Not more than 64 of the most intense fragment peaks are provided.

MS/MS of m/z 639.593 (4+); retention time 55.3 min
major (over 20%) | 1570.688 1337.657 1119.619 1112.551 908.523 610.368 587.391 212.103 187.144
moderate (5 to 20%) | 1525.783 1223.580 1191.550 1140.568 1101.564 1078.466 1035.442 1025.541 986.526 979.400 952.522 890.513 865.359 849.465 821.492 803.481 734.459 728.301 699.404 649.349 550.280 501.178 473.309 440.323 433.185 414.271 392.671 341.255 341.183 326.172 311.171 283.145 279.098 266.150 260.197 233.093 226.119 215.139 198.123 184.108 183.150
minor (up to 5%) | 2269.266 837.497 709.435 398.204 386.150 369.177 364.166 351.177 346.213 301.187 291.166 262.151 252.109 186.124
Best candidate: KLVVFFSSPNVPQC[Carbamidomethyl]DQVHNVLK
Reliability: secure, 99%
Other contenders: nothing close
Explained intensity: 63% | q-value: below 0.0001 | Protein match: Putative glutaredoxin, grx (G4V9X6) | Residues: 21-42 | Species: Schistosoma mansoni | Neutral mass: 2554.343 Da | Residues whose order the peaks leave open: K1-V3, P9-N10, P12-Q13, N19-V20, L21-K22
Ion assignments:
y2	260.20
y4	473.31
y5	610.37
y6	709.44
y7	837.50
y8	952.52
y9	1112.55
y11	1337.66
b3	341.26
b4	440.32
b5	587.39
b6	734.46
b7	821.49
b8	908.52
b10	1119.62
y10-NH3	1223.58
b7-H2O	803.48
b8-H2O	890.51
PN-CO internal	184.11
PQ-CO internal	198.12
PN internal	212.10
PQ internal	226.12
HN internal	252.11
PNV internal	311.17
VVF internal	346.21
VHN internal	351.18
PQC[Carbamidomethyl] internal	386.15
SPNV internal	398.20
PQC[Carbamidomethyl]D internal	501.18
PQC[Carbamidomethyl]DQV internal	728.30

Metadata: Taxonomy: Schistosoma mansoni. Experimental condition: material: esophageal fragment; time: adult, 45 days after mouse infection. Proteins were cut into peptides with trypsin.